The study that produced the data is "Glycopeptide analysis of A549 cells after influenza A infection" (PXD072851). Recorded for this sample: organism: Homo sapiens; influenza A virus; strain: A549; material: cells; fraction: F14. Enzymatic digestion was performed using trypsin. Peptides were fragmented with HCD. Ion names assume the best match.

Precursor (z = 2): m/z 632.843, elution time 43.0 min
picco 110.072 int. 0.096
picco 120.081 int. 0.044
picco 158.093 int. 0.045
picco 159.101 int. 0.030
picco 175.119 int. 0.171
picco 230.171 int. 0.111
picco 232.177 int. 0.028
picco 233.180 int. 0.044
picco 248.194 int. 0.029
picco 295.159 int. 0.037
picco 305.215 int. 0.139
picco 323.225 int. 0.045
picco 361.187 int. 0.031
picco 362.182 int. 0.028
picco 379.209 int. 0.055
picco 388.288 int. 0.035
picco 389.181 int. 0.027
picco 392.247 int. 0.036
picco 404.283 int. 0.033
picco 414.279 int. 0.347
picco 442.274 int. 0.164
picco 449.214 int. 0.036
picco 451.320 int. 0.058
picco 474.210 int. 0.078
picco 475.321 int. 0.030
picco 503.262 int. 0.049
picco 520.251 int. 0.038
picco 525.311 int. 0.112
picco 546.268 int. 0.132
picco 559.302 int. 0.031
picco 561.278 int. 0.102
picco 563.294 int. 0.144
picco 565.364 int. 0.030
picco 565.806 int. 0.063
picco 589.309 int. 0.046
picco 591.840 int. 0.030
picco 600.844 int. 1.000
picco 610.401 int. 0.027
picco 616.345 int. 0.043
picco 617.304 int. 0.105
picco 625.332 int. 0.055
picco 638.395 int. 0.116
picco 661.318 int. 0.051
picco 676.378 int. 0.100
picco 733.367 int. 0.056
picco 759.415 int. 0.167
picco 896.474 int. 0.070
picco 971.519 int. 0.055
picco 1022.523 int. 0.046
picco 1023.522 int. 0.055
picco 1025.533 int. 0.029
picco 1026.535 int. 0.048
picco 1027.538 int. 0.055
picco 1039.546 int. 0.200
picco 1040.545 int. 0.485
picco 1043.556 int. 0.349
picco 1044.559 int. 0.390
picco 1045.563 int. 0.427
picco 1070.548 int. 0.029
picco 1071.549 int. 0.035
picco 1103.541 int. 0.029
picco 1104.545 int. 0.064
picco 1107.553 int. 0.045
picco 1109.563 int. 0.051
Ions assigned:
  175.119 y1
  379.209 y3
  563.294 y5
  676.378 y6
  442.274 b1
  589.309 b2
  158.093 y1-NH3
  362.182 y3-NH3
  449.214 y4-NH3
  546.268 y5-NH3
  759.415 y7-CH4SO
  525.311 b2-CH4SO
  638.395 b3-CH4SO
  414.279 a1
  600.844 p-CH4SO^2+
  389.181 PSGF internal
  110.072 imm H
  120.081 imm F
  305.215 whole tag
Best hit: (tmtpro)-HM(ox)LPSGFR (0.99)
Calculated monoisotopic mass: 1263.6719 Da; Bonds covered: 5 of 7; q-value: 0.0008; Taxon: Homo sapiens; Stretches of unproven order: P4-S5, G6-F7